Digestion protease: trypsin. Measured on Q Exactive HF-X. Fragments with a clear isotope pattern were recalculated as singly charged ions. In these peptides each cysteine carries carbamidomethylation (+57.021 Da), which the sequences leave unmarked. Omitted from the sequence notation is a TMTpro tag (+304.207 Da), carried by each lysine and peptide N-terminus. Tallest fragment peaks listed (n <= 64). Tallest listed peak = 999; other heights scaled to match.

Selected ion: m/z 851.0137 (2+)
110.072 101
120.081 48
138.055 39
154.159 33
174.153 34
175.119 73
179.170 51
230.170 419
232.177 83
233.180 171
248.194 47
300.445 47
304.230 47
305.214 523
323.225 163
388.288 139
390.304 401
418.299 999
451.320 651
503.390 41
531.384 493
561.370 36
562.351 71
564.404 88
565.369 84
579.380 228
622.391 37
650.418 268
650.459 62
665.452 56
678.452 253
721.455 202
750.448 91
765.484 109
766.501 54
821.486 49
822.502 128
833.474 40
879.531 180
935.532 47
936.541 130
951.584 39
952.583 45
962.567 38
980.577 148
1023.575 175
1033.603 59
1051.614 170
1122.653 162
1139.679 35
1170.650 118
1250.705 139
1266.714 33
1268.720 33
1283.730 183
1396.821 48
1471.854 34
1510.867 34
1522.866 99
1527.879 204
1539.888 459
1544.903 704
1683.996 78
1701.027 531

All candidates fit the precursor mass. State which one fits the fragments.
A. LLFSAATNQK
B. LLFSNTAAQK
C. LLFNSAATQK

Answer: B

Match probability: 99%
Ions assigned:
imm. F: 120.081
whole tag: 305.214
a1: 390.304
b1: 418.299
y1: 451.320
a2: 503.390
b2: 531.384
y2-H2O: 561.370
y2-NH3: 562.351
y2: 579.380
y3: 650.418
a3: 650.459
b3: 678.452
y4: 721.455
b4: 765.484
y5: 822.502
b5: 879.531
y6: 936.541
a6: 952.583
b6-H2O: 962.567
b6: 980.577
y7: 1023.575
b7-H2O: 1033.603
b7: 1051.614
b8: 1122.653
y8: 1170.650
b9: 1250.705
y9-NH3: 1266.714
y9: 1283.730
precursor: 1701.027